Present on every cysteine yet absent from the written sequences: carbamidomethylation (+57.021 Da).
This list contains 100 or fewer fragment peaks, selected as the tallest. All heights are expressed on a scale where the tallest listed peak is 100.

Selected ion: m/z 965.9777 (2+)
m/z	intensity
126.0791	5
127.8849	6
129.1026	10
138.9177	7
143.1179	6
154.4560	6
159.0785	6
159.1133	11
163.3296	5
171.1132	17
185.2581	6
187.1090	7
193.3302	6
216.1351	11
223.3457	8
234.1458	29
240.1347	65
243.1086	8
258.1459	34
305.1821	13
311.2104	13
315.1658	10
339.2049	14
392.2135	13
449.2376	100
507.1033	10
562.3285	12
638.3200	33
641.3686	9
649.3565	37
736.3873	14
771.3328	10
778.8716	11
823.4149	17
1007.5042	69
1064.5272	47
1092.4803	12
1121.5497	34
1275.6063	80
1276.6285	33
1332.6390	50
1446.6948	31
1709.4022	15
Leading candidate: VASVQNGPGGGPSSSSIGSASK, probability 0.99
Modifications: none; Molecular formula: C78H131N25O32; Calculated monoisotopic mass: 1929.9392 Da; Share of listed intensity explained: 84%; Protein: THO complex subunit 2 (THOC2, Q8NI27); Location: 1197-1218; Organism: Homo sapiens; Measured neutral mass: 1929.941 Da; Order not shown by the fragments: V1-A2, V4-Q5, P8-G9, P12-S13, S21-K22
Assigned peaks: {"y2 +SK": 234.1458, "y3 +A": 305.1821, "y4 +S": 392.2135, "y5 +G": 449.2376, "y6 +I": 562.3285, "y7 +S": 649.3565, "y8 +S": 736.3873, "y9 +S": 823.4149, "y11 +PS": 1007.5042, "y12 +G": 1064.5272, "y13 +G": 1121.5497, "y15 +PG": 1275.6063, "y15 2+": 638.3200, "y16 +G": 1332.6390, "y17 +N": 1446.6948, "b2 +VA": 171.1132, "b3 +S": 258.1459, "y1-H2O": 129.1026, "y2-H2O": 216.1351, "y18-H2O 2+": 778.8716, "b3-H2O": 240.1347, "b4-H2O": 339.2049, "a2": 143.1179, "internal AS": 159.0785, "internal SV-CO": 159.1133, "internal SV": 187.1090, "internal QN": 243.1086, "internal SVQ": 315.1658}

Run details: Organism(s): Homo sapiens. Fragmentation technique: HCD.